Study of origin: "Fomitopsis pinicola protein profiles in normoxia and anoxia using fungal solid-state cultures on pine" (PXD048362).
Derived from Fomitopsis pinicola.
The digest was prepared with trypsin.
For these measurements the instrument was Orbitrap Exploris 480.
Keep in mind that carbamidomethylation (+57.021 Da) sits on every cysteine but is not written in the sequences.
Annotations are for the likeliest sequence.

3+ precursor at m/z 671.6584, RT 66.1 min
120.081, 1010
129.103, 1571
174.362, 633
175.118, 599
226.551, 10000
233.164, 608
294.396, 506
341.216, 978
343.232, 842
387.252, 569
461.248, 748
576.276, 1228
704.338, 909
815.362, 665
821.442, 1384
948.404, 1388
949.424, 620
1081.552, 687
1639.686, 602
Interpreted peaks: y1 = 175.118, y4 = 461.248, y5 = 576.276, y6 = 704.338, y7-H2O = 815.362, b7 = 821.442, y8 = 948.404
Sequence: KISTLYDMLDEQDATNR, probability 90%
Molecular formula: C84H137N23O32S | Error: +0.6 ppm | Matched intensity: 27% | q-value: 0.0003 | Neutral mass: 2011.953 Da